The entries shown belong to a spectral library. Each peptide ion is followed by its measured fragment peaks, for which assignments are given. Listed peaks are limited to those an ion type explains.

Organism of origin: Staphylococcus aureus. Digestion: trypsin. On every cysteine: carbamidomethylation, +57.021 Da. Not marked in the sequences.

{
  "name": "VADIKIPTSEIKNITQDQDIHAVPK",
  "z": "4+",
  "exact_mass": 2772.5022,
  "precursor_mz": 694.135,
  "ions": [[226.155, 18, "y2-H2O"], [242.187, 18, "internal IK"], [244.166, 100, "y2"], [286.140, 52, "b3"], [332.711, 14, "y6²⁺"], [343.234, 12, "y3"], [371.230, 24, "a4"], [399.225, 18, "b4"], [414.272, 14, "y4"], [470.299, 19, "internal DIKI"], [536.286, 15, "y14³⁺"], [551.332, 20, "y5"], [640.405, 48, "b6"], [689.881, 13, "parent-NH3⁴⁺"], [712.045, 29, "y19³⁺"], [739.881, 12, "y13²⁺"], [787.423, 18, "b21³⁺"], [803.935, 14, "y14²⁺"], [811.103, 20, "b22³⁺"], [844.124, 15, "b23³⁺"], [868.477, 12, "y23³⁺"], [1022.528, 17, "y9"], [1054.578, 21, "b10"], [1067.564, 48, "y19²⁺"], [1167.665, 13, "b11"], [1251.637, 13, "y11"]]
}
ID confidence: almost certain, 99%